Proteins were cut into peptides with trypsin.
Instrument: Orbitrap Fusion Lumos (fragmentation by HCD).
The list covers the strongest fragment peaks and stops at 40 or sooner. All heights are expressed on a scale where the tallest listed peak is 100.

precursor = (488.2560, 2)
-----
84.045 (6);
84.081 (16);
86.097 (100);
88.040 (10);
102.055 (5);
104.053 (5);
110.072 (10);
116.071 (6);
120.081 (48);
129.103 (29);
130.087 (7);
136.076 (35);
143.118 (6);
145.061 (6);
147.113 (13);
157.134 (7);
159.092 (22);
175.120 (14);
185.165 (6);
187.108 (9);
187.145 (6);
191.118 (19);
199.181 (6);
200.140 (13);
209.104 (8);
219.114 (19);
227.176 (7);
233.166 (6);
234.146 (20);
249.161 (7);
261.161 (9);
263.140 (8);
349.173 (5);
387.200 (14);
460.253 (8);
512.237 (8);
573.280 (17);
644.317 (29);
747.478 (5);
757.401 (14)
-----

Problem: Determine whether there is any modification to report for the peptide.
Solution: No.

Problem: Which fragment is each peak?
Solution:
175.120	y(1)
387.200	y(3)
573.280	y(4)
644.317	y(5)
757.401	y(6)
219.114	b(2)
191.118	a(2)
86.097	imm(L/I)
88.040	imm(D)
120.081	imm(F)
159.092	imm(W)

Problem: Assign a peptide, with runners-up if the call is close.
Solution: FAIAWPDR, probability 0.99